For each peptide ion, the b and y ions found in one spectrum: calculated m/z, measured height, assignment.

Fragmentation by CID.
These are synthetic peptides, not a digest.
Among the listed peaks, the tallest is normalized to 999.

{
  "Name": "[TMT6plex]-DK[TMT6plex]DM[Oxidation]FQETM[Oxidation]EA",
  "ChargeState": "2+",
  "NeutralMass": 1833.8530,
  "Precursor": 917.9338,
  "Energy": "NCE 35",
  "masses": [345.197,467.181,620.326,684.847,702.455,735.371,808.889,817.482,871.350,873.410,964.517,1018.386,1111.586,1239.644,1368.687,1469.735,1490.670,1616.770],
  "heights": [166,33,200,566,67,266,633,899,33,999,67,133,67,100,100,33,133,33],
  "label": ["b1","y4","b6^2","b7^2","b2","b8^2","b9^2","b3","y7","b10^2","b4","y8","b5","b6","b7","b8","y10","b9"]
}

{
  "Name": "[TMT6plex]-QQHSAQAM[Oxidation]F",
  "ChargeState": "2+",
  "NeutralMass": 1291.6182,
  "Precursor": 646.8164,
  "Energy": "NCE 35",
  "masses": [313.122,355.693,358.229,384.159,391.211,455.241,486.287,490.759,512.217,564.277,583.254,623.346,670.286,710.378,781.415,807.345,909.474,980.511],
  "heights": [130,40,40,100,50,490,60,999,60,929,70,300,40,140,220,40,300,230],
  "label": ["y2","b4^2","b1","y3","b5^2","b6^2","b2","b7^2","y4","b8^2","y5","b3","y6","b4","b5","y7","b6","b7"]
}

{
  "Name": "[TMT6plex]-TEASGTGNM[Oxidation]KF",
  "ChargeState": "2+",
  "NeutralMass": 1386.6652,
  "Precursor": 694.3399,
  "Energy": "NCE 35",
  "masses": [294.181,357.168,441.217,460.260,529.235,531.298,611.800,612.281,618.330,675.351,776.399,833.420,928.419,947.463,1094.499],
  "heights": [160,80,40,160,999,360,80,160,200,160,200,160,40,320,320],
  "label": ["y2","y6^2","y3","b2","y10^2","b3","b10^2","y5","b4","b5","b6","b7","y9","b8","b9"]
}

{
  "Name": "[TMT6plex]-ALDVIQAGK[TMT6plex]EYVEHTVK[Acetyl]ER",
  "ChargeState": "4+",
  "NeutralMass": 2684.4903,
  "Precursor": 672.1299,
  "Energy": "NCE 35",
  "masses": [287.171,301.207,304.162,406.225,414.291,444.558,474.267,520.280,529.318,563.644,573.336,582.651,601.812,606.330,628.387,649.016,674.383,677.927,686.711,705.061,719.734,738.084,741.471,742.448,794.786,795.771,811.442,823.980,837.800,844.962,869.529,873.473,908.991,938.035,940.567,973.021,997.588,1006.565,1029.563,1039.553,1202.616],
  "heights": [10,20,20,150,30,20,140,80,450,40,300,50,250,90,999,100,10,60,70,280,200,30,420,679,120,80,220,340,500,220,110,829,539,799,240,320,20,60,30,80,30],
  "label": ["y4^2","b1","y2","y6^2","b2","y10^3","y3","y8^2","b3","y11^3","y4","y12^3","y9^2","y13^3","b4","y14^3","y5","b9^2","y15^3","b15^3","y16^3","b16^3","b5","b10^2","b17^3","y18^3","y6","b11^2","b18^3","y11^2","b6","y12^2","y13^2","b13^2","b7","y14^2","b8","b14^2","y15^2","y8","y9"]
}

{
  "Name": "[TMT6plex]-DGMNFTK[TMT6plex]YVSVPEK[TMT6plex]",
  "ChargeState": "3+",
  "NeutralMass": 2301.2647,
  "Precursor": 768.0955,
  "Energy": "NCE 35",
  "masses": [301.689,345.197,376.276,402.219,444.274,505.318,525.805,533.259,602.371,626.842,647.302,701.440,704.434,708.373,754.958,757.908,788.472,794.370,801.424,828.492,850.958,885.514,887.540,895.418,899.484,951.034,964.005,979.545,1050.603,1601.840,1700.908],
  "heights": [10,150,240,20,20,60,20,30,999,240,60,150,60,370,80,200,290,50,629,120,559,80,140,40,40,40,80,250,90,10,20],
  "label": ["y3^2","b1","y1","b2","y6^2","y2","y7^2","b3","y3","b7^2","b4","y4","y8^2","b8^2","y9^2","b9^2","y5","b5","b10^2","y10^2","b11^2","y11^2","y6","b6","b12^2","y12^2","b13^2","y13^2","y7","b10","b11"]
}

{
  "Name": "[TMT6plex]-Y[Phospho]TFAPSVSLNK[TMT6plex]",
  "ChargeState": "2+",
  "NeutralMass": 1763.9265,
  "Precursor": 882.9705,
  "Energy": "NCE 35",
  "masses": [376.276,473.200,490.319,574.248,603.403,690.435,721.316,789.503,792.353,876.535,973.588,976.438,1044.625,1075.506,1191.693,1275.622,1292.741,1389.665],
  "heights": [70,100,110,70,70,270,220,70,739,10,999,10,210,20,120,20,150,80],
  "label": ["y1","b1","y2","b2","y3","y4","b3","y5","b4","y6","y7","b6","y8","b7","y9","b9","y10","b10"]
}

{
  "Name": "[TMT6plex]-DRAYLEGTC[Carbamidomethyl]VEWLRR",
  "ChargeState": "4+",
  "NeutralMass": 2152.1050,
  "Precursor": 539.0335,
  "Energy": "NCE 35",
  "masses": [175.119,222.656,251.153,253.814,286.671,315.695,331.220,345.197,368.203,373.862,380.217,424.745,429.751,435.884,444.304,473.578,489.266,501.298,509.766,517.777,527.933,551.612,560.290,568.301,572.335,588.801,603.646,630.383,648.316,653.322,660.338,697.850,709.864,735.399,759.426,762.372,791.396,826.914,848.483,855.411,911.953,977.525],
  "heights": [188,29,116,14,29,565,29,290,72,29,72,116,116,29,145,43,319,87,87,246,188,14,87,449,29,724,608,188,811,680,869,333,376,29,58,999,174,188,29,116,72,14],
  "label": ["y1","y3^2","b2^2","y5^3","b3^2","y4^2","y2","b1","b4^2","y8^3","y5^2","b5^2","y6^2","y10^3","y3","y11^3","b6^2","b2","y7^2","b7^2","y12^3","y13^3","y8^2","b8^2","b3","y9^2","y14^3","y4","b9^2","y10^2","b14^3","b10^2","y11^2","b4","y5","b11^2","y12^2","y13^2","b5","b12^2","b13^2","b6"]
}

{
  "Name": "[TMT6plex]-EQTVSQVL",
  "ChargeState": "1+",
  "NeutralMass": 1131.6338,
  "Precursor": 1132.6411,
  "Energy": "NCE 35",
  "masses": [359.213,487.271,588.319,687.387,774.419,902.478,1001.547],
  "heights": [30,70,210,320,180,669,999],
  "label": ["b1","b2","b3","b4","b5","b6","b7"]
}

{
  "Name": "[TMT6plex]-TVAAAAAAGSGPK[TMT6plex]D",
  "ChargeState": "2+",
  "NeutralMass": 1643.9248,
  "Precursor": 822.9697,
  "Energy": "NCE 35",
  "masses": [331.218,430.286,491.303,501.323,537.293,572.361,588.355,608.330,643.398,645.377,657.864,714.435,732.409,756.451,785.472,789.430,856.509,860.468,913.530,931.505,1000.562,1002.542,1057.584,1073.579,1144.616,1154.637,1215.653,1314.721],
  "heights": [100,190,20,320,20,420,220,30,490,350,180,539,210,999,519,539,380,410,180,400,180,340,80,280,200,50,210,100],
  "label": ["b1","b2","y2","b3","y10^2","b4","y3","y12^2","b5","y4","y13^2","b6","y5","b13^2","b7","y6","b8","y7","b9","y8","b10","y9","b11","y10","y11","b12","y12","y13"]
}

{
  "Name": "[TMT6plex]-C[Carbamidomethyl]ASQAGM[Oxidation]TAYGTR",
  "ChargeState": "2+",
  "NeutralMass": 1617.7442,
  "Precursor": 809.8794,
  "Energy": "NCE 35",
  "masses": [276.167,333.188,334.672,390.201,461.238,496.251,536.248,548.270,567.289,579.764,615.283,668.336,676.329,747.366,804.387,815.372,872.393,943.430,951.423,1052.470,1071.489,1123.507,1158.521,1229.558,1286.571,1343.592,1444.640],
  "heights": [15,138,31,599,369,246,46,292,230,15,77,215,738,999,15,31,353,292,184,215,184,261,323,476,230,46,200],
  "label": ["y2","y3","y6^2","b1","b2","y4","y10^2","b3","y5","y11^2","y12^2","y6","b4","b5","b6","y7","y8","y9","b7","b8","y10","b9","y11","y12","b10","b11","b12"]
}

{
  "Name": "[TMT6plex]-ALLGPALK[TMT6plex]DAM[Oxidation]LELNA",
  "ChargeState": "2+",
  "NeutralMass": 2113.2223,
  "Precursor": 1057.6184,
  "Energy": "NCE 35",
  "masses": [301.207,414.291,446.225,527.375,559.309,584.397,611.918,625.337,669.431,681.450,704.950,706.344,717.397,752.487,765.924,777.381,778.468,835.010,850.976,865.571,892.408,899.531,907.518,956.073,1013.095,1222.829,1249.666,1337.856,1362.750,1408.893,1433.787,1530.840,1555.928,1587.861,1669.012,1700.945,1814.030],
  "heights": [40,260,20,320,20,220,130,60,629,20,110,30,40,90,70,80,140,130,60,180,70,949,30,659,999,150,100,340,30,80,40,170,40,200,20,100,30],
  "label": ["b1","b2","y4","b3","y5","b4","b8^2","y9^2","b9^2","b5","b10^2","y6","y11^2","b6","y12^2","y7","b11^2","b12^2","y14^2","b7","y8","b13^2","y15^2","b14^2","b15^2","b8","y9","b9","y10","b10","y11","y12","b11","y13","b12","y14","y15"]
}